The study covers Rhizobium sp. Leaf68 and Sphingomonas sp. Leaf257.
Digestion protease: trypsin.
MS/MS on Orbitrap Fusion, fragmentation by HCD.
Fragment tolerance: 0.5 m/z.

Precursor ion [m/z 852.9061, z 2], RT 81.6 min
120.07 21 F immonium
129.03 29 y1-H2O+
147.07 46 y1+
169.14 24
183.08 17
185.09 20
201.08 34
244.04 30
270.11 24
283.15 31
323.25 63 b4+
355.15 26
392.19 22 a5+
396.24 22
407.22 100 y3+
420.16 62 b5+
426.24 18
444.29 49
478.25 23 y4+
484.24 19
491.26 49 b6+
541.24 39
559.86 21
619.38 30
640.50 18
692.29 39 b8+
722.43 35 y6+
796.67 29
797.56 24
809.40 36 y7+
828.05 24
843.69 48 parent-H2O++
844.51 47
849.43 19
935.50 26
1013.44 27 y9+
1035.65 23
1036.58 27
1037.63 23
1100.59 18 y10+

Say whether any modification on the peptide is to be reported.
Yes, the peptide bears cyclisation to pyroglutamate on the N-terminus.

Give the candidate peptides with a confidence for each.
(-17.03)-QPGGPANSGFSPFAPYK (confidence 0.99)

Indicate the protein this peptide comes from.
Lytic murein transglycosylase (N4G62_01730, A0ABU5LLX6, Sphingomonas sanguinis), residues 76 to 92.

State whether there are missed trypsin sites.
Missed cleavages: none.